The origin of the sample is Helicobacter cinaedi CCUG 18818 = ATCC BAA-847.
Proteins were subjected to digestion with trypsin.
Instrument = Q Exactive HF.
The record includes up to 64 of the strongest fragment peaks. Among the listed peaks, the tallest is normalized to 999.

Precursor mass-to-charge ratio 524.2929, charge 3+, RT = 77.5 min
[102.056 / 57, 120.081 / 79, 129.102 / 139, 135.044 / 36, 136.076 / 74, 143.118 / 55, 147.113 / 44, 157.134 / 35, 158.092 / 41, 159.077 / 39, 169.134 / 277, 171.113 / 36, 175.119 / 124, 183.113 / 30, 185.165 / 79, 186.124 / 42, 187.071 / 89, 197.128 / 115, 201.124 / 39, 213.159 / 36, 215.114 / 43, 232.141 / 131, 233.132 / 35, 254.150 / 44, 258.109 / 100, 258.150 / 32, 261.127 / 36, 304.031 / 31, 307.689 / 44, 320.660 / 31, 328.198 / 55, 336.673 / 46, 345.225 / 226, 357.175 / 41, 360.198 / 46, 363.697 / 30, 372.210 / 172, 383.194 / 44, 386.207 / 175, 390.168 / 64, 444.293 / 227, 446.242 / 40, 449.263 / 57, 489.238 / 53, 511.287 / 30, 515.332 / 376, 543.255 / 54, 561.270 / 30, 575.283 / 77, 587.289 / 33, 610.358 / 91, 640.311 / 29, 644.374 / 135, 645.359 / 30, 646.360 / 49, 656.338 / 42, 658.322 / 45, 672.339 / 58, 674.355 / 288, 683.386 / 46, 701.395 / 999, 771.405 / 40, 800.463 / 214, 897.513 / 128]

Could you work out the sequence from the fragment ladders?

With a charge of 3+, the precursor at m/z 524.2929 amounts to 1569.857 Da as a neutral molecule.

Series: y; read from: C-terminus; start: water plus a proton (19.018):
y1 175.119: +156.101 = R
y2 232.141: +57.022 = G
y3 345.225: +113.084 = L/I
y4 444.293: +99.068 = V
y5 515.332: +71.039 = A
y6 644.374: +129.042 = E
y7 701.395: +57.021 = G
y8 800.463: +99.068 = V
y9 897.513: +97.050 = P
From the last y ion to the whole peptide (MH+): 673.35 = an unresolved gap

In the b series, reading runs from the N-terminus and begins at a proton (1.007):
b2 186.124: +185.117 = a gap that could be G + K
b4 446.242: +260.118 = a gap that could be L/I + M(+15.99), or P + Y
b5 575.283: +129.041 = E
b6 674.355: +99.072 = V
b7 771.405: +97.050 = P

Sequence with mass gaps: <gap 185.117><gap 260.118>EVPVGEAVLGR. L stands for leucine or isoleucine, which have the same mass.

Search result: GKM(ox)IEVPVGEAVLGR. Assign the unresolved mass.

185.117 = GK (calculated 185.116)
260.118 = M(ox)I (calculated 260.119)
Total: 1569.855 Da calculated, 1569.857 Da from the precursor.

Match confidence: confident, 98%
Ions assigned:
imm. E: 102.056
AV-CO internal: 143.118
y1-NH3: 158.092
GE-CO internal: 159.077
VP-CO internal: 169.134
AV internal: 171.113
y1: 175.119
VL-CO internal: 185.165
b2: 186.124
GE internal: 187.071
VP internal: 197.128
VL internal: 213.159
y2-NH3: 215.114
y2: 232.141
M(ox)I-CO internal: 233.132
PVG internal: 254.150
GEA internal: 258.109
M(ox)I internal: 261.127
y3-NH3: 328.198
y3: 345.225
VGEA internal: 357.175
PVGE internal: 383.194
b7^2: 386.207
M(ox)IE internal: 390.168
y4: 444.293
b4: 446.242
y9^2: 449.263
M(ox)IEV internal: 489.238
b5-CH4SO: 511.287
y5: 515.332
b5: 575.283
b6-CH4SO: 610.358
y6: 644.374
a6: 646.360
b6-H2O: 656.338
b6: 674.355
y7-H2O: 683.386
y7: 701.395
b7: 771.405
y8: 800.463
y9: 897.513